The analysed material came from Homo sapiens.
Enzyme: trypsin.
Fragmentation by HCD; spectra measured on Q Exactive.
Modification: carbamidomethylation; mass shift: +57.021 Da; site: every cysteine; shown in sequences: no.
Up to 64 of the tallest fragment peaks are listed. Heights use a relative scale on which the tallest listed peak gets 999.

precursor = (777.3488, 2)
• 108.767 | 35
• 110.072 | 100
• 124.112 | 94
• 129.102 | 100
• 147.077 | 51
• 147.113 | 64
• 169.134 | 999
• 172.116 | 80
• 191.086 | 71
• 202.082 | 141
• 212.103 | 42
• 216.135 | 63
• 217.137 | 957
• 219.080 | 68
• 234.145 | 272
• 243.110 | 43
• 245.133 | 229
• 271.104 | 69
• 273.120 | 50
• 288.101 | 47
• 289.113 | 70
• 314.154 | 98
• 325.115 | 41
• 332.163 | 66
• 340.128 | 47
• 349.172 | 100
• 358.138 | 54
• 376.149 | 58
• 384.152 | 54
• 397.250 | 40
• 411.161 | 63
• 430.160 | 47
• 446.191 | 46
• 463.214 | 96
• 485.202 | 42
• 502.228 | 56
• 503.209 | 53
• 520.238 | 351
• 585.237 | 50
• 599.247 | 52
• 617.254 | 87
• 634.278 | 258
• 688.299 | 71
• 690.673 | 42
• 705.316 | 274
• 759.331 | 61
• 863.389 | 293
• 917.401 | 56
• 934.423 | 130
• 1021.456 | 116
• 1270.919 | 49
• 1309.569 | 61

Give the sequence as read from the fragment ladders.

The precursor at m/z 777.3488 with charge 2+ has a neutral mass of 1552.683 Da.

The y series is read from the C-terminus and starts from water plus a proton (19.018):
y1 147.113: +128.095 = K
y2 234.145: +87.032 = S
y3 349.172: +115.027 = D
y4 463.214: +114.042 = N
y5 520.238: +57.024 = G
y6 634.278: +114.040 = N
y7 705.316: +71.038 = A
y9 863.389: +158.073 = a mass that would fit A + S, or G + T
y10 934.423: +71.034 = A
y11 1021.456: +87.033 = S
y? 1309.569: +288.113 = a mass that would fit C(+57.02) + K
Beyond the last y ion, up to the whole peptide (MH+): 244.12 = a mass that would fit F + P, or L/I + M

b series | from N-terminus | start H+ (1.007):
b2 245.133: +244.126 = a mass that would fit F + P, or L/I + M
b3 332.163: +87.030 = S

Between the cleavages of b 332.163 and y 1021.456, by the precursor mass: 201.08 = a mass that would fit N + S

These steps get as far as [244.126 Da]S[201.08 Da]SA[158.073 Da]ANGNDSK, leaving the gaps open.

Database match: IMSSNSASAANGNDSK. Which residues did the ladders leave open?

- IM: calculated 244.125, observed 244.126
- SN: calculated 201.075, observed 201.08
- SA: calculated 158.069, observed 158.073
Its calculated mass is 1552.679 Da, and the precursor gives 1552.683.

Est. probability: 99%
Interpreted peaks:
147.113  y1
234.145  y2
349.172  y3
463.214  y4
520.238  y5
634.278  y6
705.316  y7
863.389  y9
934.423  y10
1021.456  y11
1309.569  y14
245.133  b2
332.163  b3
129.102  y1-H2O
216.135  y2-H2O
446.191  y4-NH3
502.228  y5-H2O
503.209  y5-NH3
617.254  y6-NH3
759.331  y8-NH3
917.401  y10-NH3
314.154  b3-H2O
217.137  a2
191.086  internal MS-CO
202.082  internal SN
219.080  internal MS
243.110  internal ANG
271.104  internal SSN-H2O
273.120  internal NSA
289.113  internal SSN
376.149  internal SSNS